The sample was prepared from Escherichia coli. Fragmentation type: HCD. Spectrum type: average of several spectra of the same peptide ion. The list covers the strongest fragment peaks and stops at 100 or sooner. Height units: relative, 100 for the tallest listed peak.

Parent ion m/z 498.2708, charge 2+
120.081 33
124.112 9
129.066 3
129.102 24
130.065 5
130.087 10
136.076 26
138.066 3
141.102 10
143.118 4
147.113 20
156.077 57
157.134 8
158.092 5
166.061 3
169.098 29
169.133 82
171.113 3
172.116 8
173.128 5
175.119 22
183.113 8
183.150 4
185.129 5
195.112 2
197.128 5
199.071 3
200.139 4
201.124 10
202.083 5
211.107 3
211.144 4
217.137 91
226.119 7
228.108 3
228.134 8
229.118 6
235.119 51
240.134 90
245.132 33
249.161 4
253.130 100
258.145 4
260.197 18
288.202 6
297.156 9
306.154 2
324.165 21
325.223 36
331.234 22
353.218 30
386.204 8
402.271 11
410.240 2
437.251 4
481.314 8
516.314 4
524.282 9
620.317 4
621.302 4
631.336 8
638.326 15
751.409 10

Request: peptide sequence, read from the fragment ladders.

Precursor at m/z 498.2708 and 2+, hence neutral mass 994.527 Da.

The y series goes from the C-terminus, and its starting value is water plus a proton (19.018):
y1 156.077: +137.059 = H
y2 253.130: +97.053 = P
y3 324.165: +71.035 = A
y4 437.251: +113.086 = L/I
y5 524.282: +87.031 = S
y6 638.326: +114.044 = N
y7 751.409: +113.083 = L/I
Delta (MH+ - last y): 244.13 = perhaps F + P, or L/I + M (order unknown)

Putting the steps together: [244.13 Da]LNSLAPH. This is not a full sequence. Mass does not tell L from I, so L stands for either.

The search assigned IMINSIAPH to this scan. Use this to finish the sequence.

- IM: calculated 244.125, observed 244.13
Whole peptide: calculated 994.527 Da, measured 994.527.

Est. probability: 99%
Assignments:
138.07  y1-H2O
156.08  y1
217.14  a2
235.12  y2-H2O
245.13  b2
253.13  y2
306.15  y3-H2O
324.17  y3
386.20  int(NSIA)
437.25  y4
524.28  y5
620.32  y6-H2O
621.30  y6-NH3
638.33  y6
751.41  y7